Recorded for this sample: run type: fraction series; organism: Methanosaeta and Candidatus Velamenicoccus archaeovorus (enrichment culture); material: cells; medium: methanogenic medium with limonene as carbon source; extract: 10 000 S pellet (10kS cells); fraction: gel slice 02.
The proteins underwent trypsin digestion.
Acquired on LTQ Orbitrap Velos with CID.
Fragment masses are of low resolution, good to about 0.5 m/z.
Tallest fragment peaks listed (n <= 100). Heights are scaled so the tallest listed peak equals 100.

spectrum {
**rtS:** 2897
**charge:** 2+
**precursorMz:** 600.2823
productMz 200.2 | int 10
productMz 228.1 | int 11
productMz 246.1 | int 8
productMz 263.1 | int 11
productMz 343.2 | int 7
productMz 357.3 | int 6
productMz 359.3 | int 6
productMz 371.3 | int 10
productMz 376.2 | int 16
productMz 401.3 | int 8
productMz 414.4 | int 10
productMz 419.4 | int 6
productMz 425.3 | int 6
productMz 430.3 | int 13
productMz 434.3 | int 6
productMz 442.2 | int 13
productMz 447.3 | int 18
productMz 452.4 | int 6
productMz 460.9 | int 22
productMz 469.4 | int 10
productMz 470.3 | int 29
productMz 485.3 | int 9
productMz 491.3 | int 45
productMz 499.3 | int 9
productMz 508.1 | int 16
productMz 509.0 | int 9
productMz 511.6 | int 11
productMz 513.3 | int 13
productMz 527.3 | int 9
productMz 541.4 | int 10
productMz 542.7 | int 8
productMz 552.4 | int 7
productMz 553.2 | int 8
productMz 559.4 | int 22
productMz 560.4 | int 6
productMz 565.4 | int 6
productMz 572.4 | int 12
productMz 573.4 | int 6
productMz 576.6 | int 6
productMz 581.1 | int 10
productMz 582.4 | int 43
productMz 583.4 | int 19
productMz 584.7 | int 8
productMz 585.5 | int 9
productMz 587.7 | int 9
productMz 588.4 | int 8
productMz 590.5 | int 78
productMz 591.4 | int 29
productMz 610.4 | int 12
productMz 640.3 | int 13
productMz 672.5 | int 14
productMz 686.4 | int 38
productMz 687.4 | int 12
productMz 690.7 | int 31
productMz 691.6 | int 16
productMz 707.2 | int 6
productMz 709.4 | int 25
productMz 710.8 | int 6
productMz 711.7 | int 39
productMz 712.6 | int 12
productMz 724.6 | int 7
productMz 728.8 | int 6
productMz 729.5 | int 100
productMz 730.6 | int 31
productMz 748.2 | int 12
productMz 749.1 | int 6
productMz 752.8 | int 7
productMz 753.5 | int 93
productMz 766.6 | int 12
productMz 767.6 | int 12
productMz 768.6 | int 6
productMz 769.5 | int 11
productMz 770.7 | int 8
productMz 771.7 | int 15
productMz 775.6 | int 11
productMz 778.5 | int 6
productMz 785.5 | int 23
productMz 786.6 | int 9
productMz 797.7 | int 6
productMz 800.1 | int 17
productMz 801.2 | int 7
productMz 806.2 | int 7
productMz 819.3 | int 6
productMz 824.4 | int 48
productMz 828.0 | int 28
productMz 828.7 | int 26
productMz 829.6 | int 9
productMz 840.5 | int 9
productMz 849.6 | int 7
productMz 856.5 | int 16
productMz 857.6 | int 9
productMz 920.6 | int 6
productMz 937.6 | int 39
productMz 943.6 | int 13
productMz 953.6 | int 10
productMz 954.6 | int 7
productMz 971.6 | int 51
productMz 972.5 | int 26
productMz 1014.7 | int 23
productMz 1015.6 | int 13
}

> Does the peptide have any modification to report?
No modification to report.

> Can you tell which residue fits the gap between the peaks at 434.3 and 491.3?
Observed 57.0, residue mass 57.0, matched to glycine (G).

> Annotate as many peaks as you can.
y4 434.3
y5 +G 491.3
y6 +V 590.5
y7 +Y 753.5
y8 +A 824.4
y9 +L 937.6
y9^2 469.4
b2 +FD 263.1
b3 +L 376.2
b4 +A 447.3
b5 +Y 610.4
b6 +V 709.4
b7 +G 766.6
y6-H2O 572.4
a4 419.4

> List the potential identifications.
{"FDLAYVGDDGK": "99%"}

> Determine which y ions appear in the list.
y4, y5, y6, y7, y8 and y9.